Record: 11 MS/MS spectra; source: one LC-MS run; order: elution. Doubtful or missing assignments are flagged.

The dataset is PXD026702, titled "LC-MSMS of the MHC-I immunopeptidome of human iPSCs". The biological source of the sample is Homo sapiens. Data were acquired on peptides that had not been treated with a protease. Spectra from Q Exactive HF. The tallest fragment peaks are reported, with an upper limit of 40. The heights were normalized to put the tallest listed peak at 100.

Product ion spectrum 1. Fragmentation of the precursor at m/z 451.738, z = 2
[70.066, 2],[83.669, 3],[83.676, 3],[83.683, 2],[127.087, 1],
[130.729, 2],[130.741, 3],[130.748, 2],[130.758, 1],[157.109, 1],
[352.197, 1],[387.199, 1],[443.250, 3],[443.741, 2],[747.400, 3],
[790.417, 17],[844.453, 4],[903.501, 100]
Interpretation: no peptide assigned

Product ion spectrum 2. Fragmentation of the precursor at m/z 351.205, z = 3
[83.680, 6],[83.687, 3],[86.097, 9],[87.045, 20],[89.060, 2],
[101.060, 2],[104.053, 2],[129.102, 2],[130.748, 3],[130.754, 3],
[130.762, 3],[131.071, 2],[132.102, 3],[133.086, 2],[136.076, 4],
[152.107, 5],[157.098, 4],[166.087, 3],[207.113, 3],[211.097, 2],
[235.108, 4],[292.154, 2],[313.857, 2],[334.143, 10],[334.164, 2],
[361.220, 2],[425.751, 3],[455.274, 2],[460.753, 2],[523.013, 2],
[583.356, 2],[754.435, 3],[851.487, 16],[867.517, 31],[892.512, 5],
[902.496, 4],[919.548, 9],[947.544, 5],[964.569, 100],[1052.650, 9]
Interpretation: SPQRPRPTL
Conf.: probable, 90%
Modified residues: none | Protein: Dual specificity mitogen-activated protein kinase kinase 7 (MAP2K7, O14733)
Peak annotations:
imm. L/I: 86.10
y_1: 132.10
a_2: 157.10
y_7-NH3^2: 425.75
b_8^2: 460.75
y_5: 583.36
y_7: 867.52
b_8-H2O: 902.50
y_8-NH3: 947.54
y_8: 964.57

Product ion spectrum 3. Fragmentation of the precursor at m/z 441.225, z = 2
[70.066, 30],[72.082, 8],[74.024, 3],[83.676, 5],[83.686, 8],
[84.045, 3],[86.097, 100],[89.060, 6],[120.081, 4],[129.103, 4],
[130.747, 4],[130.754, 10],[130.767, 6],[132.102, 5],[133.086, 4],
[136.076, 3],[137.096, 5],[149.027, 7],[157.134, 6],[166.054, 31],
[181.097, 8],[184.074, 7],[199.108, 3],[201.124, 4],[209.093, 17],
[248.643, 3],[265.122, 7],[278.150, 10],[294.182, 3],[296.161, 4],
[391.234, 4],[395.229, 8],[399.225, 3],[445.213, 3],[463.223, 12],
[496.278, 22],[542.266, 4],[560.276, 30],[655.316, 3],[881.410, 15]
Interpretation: [Gln->pyro-Glu]-QPLPPTVM[Oxidation]
Conf.: secure, 99%
Modified residues: cyclisation to pyroglutamate on the N-terminus and oxidation on M8 | Protein: Beta-casein (CSN2, P02666)
Peak annotations:
imm. P: 70.07
imm. V: 72.08
a_1: 84.05
imm. L/I: 86.10
y_1: 166.05
a_2: 181.10
PT internal: 199.11
y_2-CH4SO: 201.12
b_2: 209.09
y_2: 265.12
PPT-H2O internal: 278.15
a_3: 294.18
PPT internal: 296.16
PPTV internal: 395.23
y_4-CH4SO: 399.23
y_4-H2O: 445.21
y_4: 463.22
y_5-CH4SO: 496.28
y_5-H2O: 542.27
y_5: 560.28

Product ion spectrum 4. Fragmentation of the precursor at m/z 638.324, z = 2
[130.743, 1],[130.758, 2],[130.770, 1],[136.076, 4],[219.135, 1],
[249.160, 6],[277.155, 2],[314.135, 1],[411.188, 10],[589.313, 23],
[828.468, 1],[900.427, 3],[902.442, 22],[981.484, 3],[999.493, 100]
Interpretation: YLPPTDPRMSV
Conf.: probable, 90%
Modified residues: none | Protein: Matrix metalloproteinase-16 (MMP16, P51512)
Peak annotations:
imm. Y: 136.08
a_2: 249.16
b_2: 277.16
PTD internal: 314.14
PPTD internal: 411.19
y_5: 589.31
y_8: 902.44
y_9-H2O: 981.48
y_9: 999.49

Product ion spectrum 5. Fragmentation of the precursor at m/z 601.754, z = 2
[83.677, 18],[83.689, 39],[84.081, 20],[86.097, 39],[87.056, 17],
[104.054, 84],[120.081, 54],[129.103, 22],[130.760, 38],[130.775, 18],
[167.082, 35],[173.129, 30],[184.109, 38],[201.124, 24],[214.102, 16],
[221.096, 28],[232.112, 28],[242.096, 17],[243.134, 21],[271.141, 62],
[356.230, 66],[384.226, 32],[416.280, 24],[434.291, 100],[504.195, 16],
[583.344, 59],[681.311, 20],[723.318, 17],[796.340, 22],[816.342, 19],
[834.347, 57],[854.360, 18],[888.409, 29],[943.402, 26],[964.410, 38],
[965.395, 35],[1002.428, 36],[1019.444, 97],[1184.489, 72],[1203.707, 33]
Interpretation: QMFDSKNMMA
Conf.: favoured, 70%
Runners-up: QMFDAKNM[Oxidation]MA (outside chance, 20%)
More than one peptide fits the precursor and some of the fragments.
Peak annotations, taking the likeliest candidate:
imm. K-NH3: 84.08
imm. N: 87.06
imm. M: 104.05
imm. F: 120.08
y_2: 221.10
a_2: 232.11
b_2-H2O: 242.10
b_4-H2O: 504.20
y_6: 681.31
y_7: 796.34
b_7-NH3: 834.35
y_8: 943.40
b_8-H2O: 964.41
b_8-NH3: 965.40

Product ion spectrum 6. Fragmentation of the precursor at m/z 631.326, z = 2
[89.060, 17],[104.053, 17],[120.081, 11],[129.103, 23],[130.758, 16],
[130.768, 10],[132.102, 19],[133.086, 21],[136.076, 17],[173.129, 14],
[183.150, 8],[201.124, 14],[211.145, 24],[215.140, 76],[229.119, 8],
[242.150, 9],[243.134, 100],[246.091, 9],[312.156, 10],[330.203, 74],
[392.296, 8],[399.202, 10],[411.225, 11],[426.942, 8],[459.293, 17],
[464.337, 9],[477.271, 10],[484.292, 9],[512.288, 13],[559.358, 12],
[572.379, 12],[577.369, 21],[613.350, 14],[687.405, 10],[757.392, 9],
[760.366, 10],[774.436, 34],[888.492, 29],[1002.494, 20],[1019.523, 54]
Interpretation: LEMNSDLKAQL
Conf.: secure, 99%
Modified residues: none | Protein: Small ribosomal subunit protein eS7 (RPS7, P62081)
Peak annotations:
imm. M: 104.05
y_1: 132.10
DL-CO internal: 201.12
a_2: 215.14
DL internal: 229.12
y_2-H2O: 242.15
b_2: 243.13
MN internal: 246.09
y_4: 459.29
y_5: 572.38
y_6: 687.41
y_7: 774.44
b_9: 1002.49
y_9: 1019.52

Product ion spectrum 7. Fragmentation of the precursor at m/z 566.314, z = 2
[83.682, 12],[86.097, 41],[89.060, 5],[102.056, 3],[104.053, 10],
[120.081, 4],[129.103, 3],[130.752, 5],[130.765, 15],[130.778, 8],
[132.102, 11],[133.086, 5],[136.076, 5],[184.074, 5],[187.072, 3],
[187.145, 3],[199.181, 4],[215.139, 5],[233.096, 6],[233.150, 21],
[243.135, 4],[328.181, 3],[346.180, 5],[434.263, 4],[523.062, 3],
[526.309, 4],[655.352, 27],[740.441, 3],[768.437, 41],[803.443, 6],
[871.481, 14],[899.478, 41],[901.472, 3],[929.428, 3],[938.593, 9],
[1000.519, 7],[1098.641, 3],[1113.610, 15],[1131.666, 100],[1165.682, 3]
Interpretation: RLQQELMTL
Conf.: probable, 95%
Modified residues: none | Protein: Ubiquitin-conjugating enzyme E2 C (UBE2C, O00762)
Peak annotations:
imm. L/I: 86.10
imm. E: 102.06
imm. M: 104.05
y_1: 132.10
y_2-H2O: 215.14
MT internal: 233.10
y_2: 233.15
EL internal: 243.14
b_5^2: 328.18
y_3-H2O: 346.18
b_4: 526.31
b_5: 655.35
a_6: 740.44
b_6: 768.44
a_7: 871.48
b_7: 899.48
b_8: 1000.52

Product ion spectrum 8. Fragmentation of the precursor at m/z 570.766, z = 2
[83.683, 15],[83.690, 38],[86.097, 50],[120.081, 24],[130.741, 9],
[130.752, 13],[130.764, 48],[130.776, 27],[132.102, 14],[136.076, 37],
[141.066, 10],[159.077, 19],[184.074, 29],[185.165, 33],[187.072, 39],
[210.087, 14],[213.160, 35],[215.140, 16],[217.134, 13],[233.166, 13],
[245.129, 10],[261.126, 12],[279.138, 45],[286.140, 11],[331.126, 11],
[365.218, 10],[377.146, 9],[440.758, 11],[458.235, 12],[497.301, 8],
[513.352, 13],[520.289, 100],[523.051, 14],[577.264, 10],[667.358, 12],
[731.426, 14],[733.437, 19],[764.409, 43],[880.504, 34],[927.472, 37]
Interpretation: GEVTNDFVM[Oxidation]L
Conf.: probable, 90%
Modified residues: oxidation on M9 | Protein: Large ribosomal subunit protein uL3 (RPL3, P39023)
Peak annotations:
imm. L/I: 86.10
imm. F: 120.08
y_1: 132.10
a_2: 159.08
b_2: 187.07
y_2-CH4SO: 215.14
y_2-H2O: 261.13
y_2: 279.14
b_3: 286.14
TND internal: 331.13
NDF internal: 377.15

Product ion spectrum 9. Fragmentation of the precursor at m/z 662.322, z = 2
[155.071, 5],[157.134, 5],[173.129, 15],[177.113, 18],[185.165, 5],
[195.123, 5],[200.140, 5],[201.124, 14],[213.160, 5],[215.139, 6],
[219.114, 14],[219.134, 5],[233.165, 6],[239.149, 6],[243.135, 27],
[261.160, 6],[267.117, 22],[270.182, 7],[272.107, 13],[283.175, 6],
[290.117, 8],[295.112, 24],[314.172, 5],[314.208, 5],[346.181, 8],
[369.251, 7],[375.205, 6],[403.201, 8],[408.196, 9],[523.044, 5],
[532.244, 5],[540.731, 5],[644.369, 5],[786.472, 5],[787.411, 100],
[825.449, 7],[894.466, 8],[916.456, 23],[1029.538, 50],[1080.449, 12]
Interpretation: YMLEPWERTV
Conf.: probable, 90%
Modified residues: none | Protein: Serine palmitoyltransferase small subunit A (SPTSSA, Q969W0)
Peak annotations:
y_2-H2O: 201.12
LE-CO internal: 215.14
y_2: 219.13
LE internal: 243.14
a_2: 267.12
b_2: 295.11
b_3: 408.20
y_6: 787.41
y_7: 916.46
y_8: 1029.54

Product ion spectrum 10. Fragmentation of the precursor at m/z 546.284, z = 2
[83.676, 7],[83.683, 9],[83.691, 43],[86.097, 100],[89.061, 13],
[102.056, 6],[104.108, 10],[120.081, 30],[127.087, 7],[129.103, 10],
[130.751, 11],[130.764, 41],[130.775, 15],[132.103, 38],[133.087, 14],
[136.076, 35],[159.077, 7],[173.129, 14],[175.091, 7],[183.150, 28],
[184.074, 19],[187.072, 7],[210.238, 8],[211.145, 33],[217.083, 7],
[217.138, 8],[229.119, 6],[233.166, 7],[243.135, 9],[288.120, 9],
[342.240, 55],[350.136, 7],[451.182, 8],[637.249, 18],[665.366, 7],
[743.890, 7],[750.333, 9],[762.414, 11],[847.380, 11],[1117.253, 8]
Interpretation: GEYSEAIPIL
Conf.: probable, 90%
Modified residues: none | Protein: Peptidyl-prolyl cis-trans isomerase FKBP8 (FKBP8, Q14318)
Peak annotations:
imm. L/I: 86.10
imm. E: 102.06
y_1: 132.10
imm. Y: 136.08
a_2: 159.08
IP-CO internal: 183.15
b_2: 187.07
IP internal: 211.15
SE internal: 217.08
SEA internal: 288.12
y_3: 342.24
b_3: 350.14
YSEA internal: 451.18
b_6: 637.25
b_7: 750.33
b_8: 847.38

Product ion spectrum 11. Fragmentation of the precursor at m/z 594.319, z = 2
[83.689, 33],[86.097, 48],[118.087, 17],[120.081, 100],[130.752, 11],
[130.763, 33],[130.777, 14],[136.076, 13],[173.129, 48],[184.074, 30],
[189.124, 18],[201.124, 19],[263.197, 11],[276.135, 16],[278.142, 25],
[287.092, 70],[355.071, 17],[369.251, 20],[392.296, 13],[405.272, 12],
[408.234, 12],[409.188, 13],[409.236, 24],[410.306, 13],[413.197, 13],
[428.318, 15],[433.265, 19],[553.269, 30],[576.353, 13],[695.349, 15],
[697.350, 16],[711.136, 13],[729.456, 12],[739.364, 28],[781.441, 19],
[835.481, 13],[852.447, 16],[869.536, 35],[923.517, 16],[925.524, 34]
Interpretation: VLAENPDIFAV
Conf.: favoured, 80%
Peak annotations:
imm. L/I: 86.10
y_1: 118.09
imm. F: 120.08
y_2: 189.12
b_7: 739.36
b_8: 852.45